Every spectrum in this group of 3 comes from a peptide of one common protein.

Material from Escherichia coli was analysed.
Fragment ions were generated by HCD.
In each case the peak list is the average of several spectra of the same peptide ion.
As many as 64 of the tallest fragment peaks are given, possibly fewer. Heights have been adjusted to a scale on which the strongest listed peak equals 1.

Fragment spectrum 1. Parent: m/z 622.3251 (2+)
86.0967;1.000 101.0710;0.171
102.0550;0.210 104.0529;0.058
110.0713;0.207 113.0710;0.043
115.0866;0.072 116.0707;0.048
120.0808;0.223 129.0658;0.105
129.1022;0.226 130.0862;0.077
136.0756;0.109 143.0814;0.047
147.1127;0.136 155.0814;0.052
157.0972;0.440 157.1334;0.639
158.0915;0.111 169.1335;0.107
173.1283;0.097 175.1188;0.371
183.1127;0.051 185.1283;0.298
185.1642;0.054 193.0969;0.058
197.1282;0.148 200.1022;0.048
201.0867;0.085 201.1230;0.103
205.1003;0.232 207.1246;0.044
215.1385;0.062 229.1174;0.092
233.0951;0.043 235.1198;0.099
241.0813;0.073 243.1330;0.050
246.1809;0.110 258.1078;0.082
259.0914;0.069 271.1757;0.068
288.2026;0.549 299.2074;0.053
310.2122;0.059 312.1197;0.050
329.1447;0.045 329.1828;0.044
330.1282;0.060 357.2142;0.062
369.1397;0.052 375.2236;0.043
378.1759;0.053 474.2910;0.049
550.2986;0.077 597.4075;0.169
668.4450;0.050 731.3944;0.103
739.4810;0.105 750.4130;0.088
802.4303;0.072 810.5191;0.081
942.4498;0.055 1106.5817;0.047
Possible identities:
- HGDAITVFDLR: very strong, 99%
Identified fragments: imm L/I = 86.0967 | imm H = 110.0713 | imm F = 120.0808 | y1-NH3 = 158.0915 | y1 = 175.1188 | y2-NH3 = 271.1757 | y2 = 288.2026 | y4 = 550.2986 | y6 = 750.4130 | y10 = 1106.5817

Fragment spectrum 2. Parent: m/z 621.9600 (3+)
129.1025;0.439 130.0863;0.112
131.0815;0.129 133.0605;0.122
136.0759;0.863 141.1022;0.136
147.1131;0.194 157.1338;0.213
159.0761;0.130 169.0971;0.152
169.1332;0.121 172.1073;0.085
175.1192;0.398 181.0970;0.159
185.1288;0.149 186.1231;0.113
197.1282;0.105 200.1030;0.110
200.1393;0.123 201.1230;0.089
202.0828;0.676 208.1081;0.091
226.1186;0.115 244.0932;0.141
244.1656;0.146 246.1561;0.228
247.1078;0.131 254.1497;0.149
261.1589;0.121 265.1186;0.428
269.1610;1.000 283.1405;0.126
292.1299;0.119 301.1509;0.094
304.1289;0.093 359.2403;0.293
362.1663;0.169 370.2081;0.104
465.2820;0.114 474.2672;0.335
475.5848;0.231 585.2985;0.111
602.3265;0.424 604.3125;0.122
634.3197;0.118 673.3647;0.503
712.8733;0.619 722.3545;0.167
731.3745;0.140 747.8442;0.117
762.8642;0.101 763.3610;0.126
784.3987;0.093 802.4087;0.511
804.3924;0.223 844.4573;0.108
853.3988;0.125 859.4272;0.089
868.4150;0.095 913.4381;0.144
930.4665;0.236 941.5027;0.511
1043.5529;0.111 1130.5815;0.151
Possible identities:
- GTYQM[+15.9949]HSLQEAQDIAR: very strong, 99%
Identified fragments: a2 = 131.0815 | imm Y = 136.0759 | b2 = 159.0761 | y1 = 175.1192 | y2 = 246.1561 | b3-H2O = 304.1289 | y3 = 359.2403 | y4 = 474.2672 | y5-NH3 = 585.2985 | y5 = 602.3265 | y11²⁺ = 634.3197 | y6 = 673.3647 | y13-H2O²⁺ = 762.8642 | y13-NH3²⁺ = 763.3610 | y7-H2O = 784.3987 | y7 = 802.4087 | y14²⁺ = 853.3988 | y8-NH3 = 913.4381 | y8 = 930.4665 | y9 = 1043.5529 | y10 = 1130.5815

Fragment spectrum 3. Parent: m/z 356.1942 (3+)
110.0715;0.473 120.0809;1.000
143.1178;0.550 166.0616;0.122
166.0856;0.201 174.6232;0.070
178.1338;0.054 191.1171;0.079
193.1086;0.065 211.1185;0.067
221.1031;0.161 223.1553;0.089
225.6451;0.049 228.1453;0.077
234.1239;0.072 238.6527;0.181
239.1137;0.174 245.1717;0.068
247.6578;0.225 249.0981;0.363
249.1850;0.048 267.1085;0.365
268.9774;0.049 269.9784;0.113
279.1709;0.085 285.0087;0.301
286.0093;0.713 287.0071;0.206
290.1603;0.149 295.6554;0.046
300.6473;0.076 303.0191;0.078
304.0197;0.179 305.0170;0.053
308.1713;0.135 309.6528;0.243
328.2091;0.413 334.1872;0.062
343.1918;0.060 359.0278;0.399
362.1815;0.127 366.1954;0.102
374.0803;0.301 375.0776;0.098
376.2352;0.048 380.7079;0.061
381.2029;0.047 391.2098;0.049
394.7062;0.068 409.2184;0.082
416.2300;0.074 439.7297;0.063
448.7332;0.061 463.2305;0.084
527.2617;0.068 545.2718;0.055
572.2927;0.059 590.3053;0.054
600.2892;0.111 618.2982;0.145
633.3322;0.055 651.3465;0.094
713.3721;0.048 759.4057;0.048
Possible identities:
- GIHTLEHLF: very strong, 99%
Identified fragments: imm H = 110.0715 | imm F = 120.0809 | a2 = 143.1178 | y1 = 166.0856 | y2 = 279.1709 | b3-H2O = 290.1603 | b3 = 308.1713 | b4-H2O = 391.2098 | b7²⁺ = 394.7062 | b4 = 409.2184 | y3 = 416.2300 | y7-H2O²⁺ = 439.7297 | y7²⁺ = 448.7332 | y4-H2O = 527.2617 | y4 = 545.2718 | b6-H2O = 633.3322 | b6 = 651.3465 | y6 = 759.4057

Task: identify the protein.
S-ribosylhomocysteine lyase (luxS, P45578).

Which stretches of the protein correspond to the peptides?
HGDAITVFDLR (29-39), GIHTLEHLF (52-60), GTYQMHSLQEAQDIAR (129-144).

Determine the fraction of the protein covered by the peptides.
They cover 36 of 171 residues (21%).